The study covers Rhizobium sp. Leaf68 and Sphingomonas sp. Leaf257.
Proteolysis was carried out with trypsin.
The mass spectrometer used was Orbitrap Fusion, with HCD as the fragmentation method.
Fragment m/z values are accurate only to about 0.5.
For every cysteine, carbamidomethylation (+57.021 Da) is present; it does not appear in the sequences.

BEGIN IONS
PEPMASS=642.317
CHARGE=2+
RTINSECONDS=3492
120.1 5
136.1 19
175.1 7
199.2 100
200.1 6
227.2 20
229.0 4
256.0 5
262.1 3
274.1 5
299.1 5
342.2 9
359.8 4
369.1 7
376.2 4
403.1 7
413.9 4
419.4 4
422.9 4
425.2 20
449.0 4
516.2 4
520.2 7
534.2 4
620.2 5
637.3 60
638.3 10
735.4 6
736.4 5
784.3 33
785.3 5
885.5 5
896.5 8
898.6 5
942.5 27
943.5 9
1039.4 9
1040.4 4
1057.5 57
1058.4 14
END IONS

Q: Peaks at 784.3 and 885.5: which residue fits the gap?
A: They sit 101.2 apart, and that matches threonine (T) (residue mass 101.0).

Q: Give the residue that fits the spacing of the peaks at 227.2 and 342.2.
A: The separation is 115.0, consistent with aspartate (D) at residue mass 115.0.

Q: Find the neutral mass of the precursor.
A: By the relation M = (m/z − 1.00728) × 2, M is 1282.619 Da.

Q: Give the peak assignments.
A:
m/z 175.1: y1
m/z 262.1: y2
m/z 425.2: y3
m/z 637.3: y5
m/z 784.3: y6
m/z 885.5: y7
m/z 942.5: y8
m/z 1057.5: y9
m/z 227.2: b2
m/z 342.2: b3
m/z 620.2: y5-NH3
m/z 520.2: y9-H2O++
m/z 199.2: a2
m/z 120.1: imm(F)
m/z 136.1: imm(Y)
m/z 638.3: y5 iso1
m/z 785.3: y6 iso1
m/z 943.5: y8 iso1
m/z 1058.4: y9 iso1

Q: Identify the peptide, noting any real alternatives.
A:
#1 LIDGTFPDYSR (confidence 99%)

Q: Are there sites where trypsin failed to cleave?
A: Missed sites: 0.